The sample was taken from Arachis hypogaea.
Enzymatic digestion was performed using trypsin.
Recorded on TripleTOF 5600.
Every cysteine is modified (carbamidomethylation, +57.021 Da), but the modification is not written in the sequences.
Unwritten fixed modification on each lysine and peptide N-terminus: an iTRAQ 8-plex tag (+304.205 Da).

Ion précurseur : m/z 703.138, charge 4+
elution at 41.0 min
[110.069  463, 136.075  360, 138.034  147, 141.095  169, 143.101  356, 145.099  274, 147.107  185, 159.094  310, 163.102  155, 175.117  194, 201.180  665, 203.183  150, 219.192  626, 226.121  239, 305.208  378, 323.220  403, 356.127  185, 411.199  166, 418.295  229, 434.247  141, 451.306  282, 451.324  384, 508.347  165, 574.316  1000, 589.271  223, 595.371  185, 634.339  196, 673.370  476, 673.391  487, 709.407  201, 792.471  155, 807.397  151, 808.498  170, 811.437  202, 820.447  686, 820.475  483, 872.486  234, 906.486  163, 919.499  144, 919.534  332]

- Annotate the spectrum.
  immonium H at 110.069; y1 at 451.324; y2 at 508.347; b3 at 574.316; y3 at 595.371; b4 at 673.391; y4 at 709.407; a5 at 792.471; y5 at 808.498; b5 at 820.447; y13^2+ at 872.486; y6-NH3 at 919.499; b6 at 919.534

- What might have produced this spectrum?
  PGDVFVFPQGQLHFQVNSGK
Conf.: 0.99

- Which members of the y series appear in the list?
  y1, y2, y3, y4, y5 and y13.